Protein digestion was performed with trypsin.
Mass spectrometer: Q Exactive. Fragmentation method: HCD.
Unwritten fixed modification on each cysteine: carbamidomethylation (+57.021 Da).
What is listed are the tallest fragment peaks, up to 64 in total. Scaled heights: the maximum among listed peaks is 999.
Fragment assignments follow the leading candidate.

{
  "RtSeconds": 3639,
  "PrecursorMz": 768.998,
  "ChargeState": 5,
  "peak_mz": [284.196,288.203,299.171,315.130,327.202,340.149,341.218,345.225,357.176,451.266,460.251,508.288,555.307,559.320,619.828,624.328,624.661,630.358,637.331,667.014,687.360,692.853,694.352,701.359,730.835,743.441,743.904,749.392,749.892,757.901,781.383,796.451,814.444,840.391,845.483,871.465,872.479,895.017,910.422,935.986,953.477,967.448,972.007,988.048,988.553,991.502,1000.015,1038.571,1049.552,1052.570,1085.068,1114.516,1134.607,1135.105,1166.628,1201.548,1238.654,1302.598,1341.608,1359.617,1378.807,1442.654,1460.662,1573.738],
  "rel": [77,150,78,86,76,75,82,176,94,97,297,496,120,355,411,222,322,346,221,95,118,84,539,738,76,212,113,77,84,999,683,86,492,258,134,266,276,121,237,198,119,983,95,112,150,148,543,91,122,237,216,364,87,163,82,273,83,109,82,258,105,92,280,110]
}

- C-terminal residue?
  Arginine (R)

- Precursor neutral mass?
  3839.954 Da, the result of (m/z minus 1.00728) times 5.

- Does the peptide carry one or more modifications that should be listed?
  No, nothing to report.

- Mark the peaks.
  [(288.203, "y2"), (451.266, "y3"), (508.288, "y4"), (637.331, "y5"), (694.352, "y6"), (781.383, "y7"), (910.422, "y8"), (967.448, "y9"), (1114.516, "y10"), (1201.548, "y11"), (1302.598, "y12"), (1359.617, "y13"), (1460.662, "y14"), (730.835, "y14²⁺"), (1573.738, "y15"), (1038.571, "b9"), (555.307, "b10²⁺"), (1238.654, "b11"), (619.828, "b11²⁺"), (701.359, "b12²⁺"), (757.901, "b13²⁺"), (814.444, "b14²⁺"), (871.465, "b15²⁺"), (935.986, "b16²⁺"), (624.328, "b16³⁺"), (1000.015, "b18²⁺"), (667.014, "b18³⁺"), (1049.552, "b19²⁺"), (1085.068, "b20²⁺"), (1134.607, "b21²⁺"), (1341.608, "y13-H2O"), (1442.654, "y14-H2O"), (692.853, "b12-NH3²⁺"), (749.392, "b13-NH3²⁺"), (991.502, "b18-NH3²⁺"), (284.196, "internal AVL"), (299.171, "internal AGVA"), (315.130, "internal NEA"), (327.202, "internal GVAV"), (341.218, "internal LLN"), (357.176, "internal LNE"), (624.661, "b16³⁺+i"), (749.892, "b13-NH3²⁺+i"), (1135.105, "b21²⁺+i")]

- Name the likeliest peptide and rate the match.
  KLNRPSNEVAEYLLNEAGVAVLTGTSFGESGEGYLR - 99%

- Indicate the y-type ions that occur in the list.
  y2, y3, y4, y5, y6, y7, y8, y9, y10, y11, y12, y13, y14 and y15.

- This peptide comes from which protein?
  Aminotransferase (COPRO5265_1194, B5Y9Q5, Coprothermobacter proteolyticus), residues 330 to 365.